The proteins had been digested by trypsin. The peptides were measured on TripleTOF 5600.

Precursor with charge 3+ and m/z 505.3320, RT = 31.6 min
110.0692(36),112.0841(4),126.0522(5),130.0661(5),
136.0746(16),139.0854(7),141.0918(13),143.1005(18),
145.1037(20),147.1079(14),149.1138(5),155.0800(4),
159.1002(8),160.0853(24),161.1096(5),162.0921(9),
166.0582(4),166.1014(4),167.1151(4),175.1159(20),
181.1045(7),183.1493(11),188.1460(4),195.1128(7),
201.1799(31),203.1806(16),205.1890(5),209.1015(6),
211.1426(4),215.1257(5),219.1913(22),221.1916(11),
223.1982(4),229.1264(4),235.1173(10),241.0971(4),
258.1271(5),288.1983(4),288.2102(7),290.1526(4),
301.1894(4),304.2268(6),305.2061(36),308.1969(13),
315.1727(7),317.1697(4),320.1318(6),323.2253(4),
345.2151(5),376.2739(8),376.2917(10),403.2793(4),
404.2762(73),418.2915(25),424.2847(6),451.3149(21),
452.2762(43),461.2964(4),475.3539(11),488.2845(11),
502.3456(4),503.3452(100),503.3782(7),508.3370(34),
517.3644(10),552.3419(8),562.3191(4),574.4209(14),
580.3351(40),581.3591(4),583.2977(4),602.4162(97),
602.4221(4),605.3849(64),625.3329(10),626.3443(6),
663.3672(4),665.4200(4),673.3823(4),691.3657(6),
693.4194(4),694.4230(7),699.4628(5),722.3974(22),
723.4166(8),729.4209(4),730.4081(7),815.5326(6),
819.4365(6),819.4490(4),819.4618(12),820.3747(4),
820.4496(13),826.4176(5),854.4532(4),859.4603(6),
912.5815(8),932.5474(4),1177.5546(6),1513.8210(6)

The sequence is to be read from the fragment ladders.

Neutral mass 1512.974 Da (precursor m/z 505.3320, 3+).

y ladder, read from the C-terminal end, beginning with water plus a proton (19.018):
y1 451.3149: +432.2971 = K(+304.21)
y2 508.3370: +57.0221 = G
y3 605.3849: +97.0479 = P
y5 815.5326: +210.1477 = tentatively L/I + P, order unknown
y6 912.5815: +97.0489 = P
Last y ion to MH+: 601.40 = an unread stretch

We read the b series from the N-terminus, starting from a proton (1.007):
b1 404.2762: +403.2689 = V with the terminal +304.21
b2 503.3452: +99.0690 = V
b3 602.4162: +99.0710 = V
b4 699.4628: +97.0466 = P

What the steps support is (itraq8)-VVVP[210.1477 Da]PGK(itraq8); they leave the rest open.

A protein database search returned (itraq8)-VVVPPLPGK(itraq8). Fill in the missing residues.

210.1477 Da is PL, whose residues add up to 210.137.
The whole peptide comes to 1512.985 Da, against 1512.974 measured.

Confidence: 0.99
Fragment assignments: 308.1969 -> internal PPL, 376.2917 -> a1+, 404.2762 -> b1+, 451.3149 -> y1+, 475.3539 -> a2+, 503.3452 -> b2+, 508.3370 -> y2+, 574.4209 -> a3+, 602.4162 -> b3+, 605.3849 -> y3+, 699.4628 -> b4+, 815.5326 -> y5+, 912.5815 -> y6+